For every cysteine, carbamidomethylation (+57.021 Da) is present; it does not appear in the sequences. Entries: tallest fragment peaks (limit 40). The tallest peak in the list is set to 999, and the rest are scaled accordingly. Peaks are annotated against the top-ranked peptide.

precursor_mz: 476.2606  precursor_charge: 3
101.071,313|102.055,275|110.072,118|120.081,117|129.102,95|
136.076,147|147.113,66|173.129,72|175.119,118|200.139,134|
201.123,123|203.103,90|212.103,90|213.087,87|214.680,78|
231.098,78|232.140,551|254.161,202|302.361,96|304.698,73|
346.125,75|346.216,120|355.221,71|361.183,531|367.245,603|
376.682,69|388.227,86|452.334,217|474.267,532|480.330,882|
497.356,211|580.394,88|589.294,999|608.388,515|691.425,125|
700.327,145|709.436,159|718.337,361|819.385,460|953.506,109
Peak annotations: 175.119 y1; 232.140 y2; 361.183 y3; 474.267 y4; 589.294 y5; 718.337 y6; 819.385 y7; 254.161 b2; 367.245 b3; 480.330 b4; 608.388 b5; 304.698 b5²⁺; 709.436 b6; 355.221 b6²⁺; 953.506 b8; 700.327 y6-H2O; 691.425 b6-H2O; 346.216 b6-H2O²⁺; 452.334 a4; 580.394 a5; 203.103 int(TE-CO); 213.087 int(TE-H2O); 231.098 int(TE); 346.125 int(TED); 101.071 imm. Q; 102.055 imm. E
Plausible peptides:
* RPLLQTEDLEGR, confident, 99%
Formula: C60H103N19O21; Error: +1.7 ppm; Share of listed intensity explained: 84%; Bond coverage: 10 of 11; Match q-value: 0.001; Source protein: Shikimate kinase (aroK, Q5ZX01); Location: 122-133; Taxon: Legionella pneumophila; Order taken from the database: R1-P2

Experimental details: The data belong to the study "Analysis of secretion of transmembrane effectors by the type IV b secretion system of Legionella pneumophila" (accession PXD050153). The sample comes from Legionella pneumophila. Protease for the digest: trypsin. Fragmentation: HCD; instrument: Q Exactive.